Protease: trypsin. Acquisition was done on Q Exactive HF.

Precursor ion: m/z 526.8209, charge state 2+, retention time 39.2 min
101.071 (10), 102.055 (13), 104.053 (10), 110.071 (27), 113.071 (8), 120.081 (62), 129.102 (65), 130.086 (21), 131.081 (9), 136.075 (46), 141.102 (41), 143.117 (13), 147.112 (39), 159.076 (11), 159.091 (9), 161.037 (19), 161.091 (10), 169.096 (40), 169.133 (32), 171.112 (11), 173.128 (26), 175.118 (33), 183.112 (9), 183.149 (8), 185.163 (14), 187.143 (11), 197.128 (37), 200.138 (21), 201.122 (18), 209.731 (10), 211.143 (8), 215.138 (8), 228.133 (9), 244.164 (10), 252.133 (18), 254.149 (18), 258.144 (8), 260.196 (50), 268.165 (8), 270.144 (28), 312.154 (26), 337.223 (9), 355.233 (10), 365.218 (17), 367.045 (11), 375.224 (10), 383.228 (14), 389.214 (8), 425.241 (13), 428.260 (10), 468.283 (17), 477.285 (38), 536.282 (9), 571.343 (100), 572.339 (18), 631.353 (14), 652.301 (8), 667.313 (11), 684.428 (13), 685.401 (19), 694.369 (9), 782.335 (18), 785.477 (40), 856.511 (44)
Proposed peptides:
  VPATIPVDLK	0.99
Modifications: none; Elemental formula: C49H85N11O14; Theoretical neutral mass: 1051.6277 Da; Intensity explained: 46%; Order taken from the database: P6-V7
Matched peaks: {"129.10": "y1-H2O", "130.09": "y1-NH3", "147.11": "y1", "169.13": "a2", "197.13": "b2", "252.13": "internal-PAT-H2O", "260.20": "y2", "268.17": "b3", "270.14": "internal-PAT", "312.15": "internal-PVD", "375.22": "y3", "383.23": "internal-PATI", "425.24": "internal-IPVD", "468.28": "y9-H2O++", "477.29": "y9++", "571.34": "y5", "684.43": "y6", "785.48": "y7", "856.51": "y8"}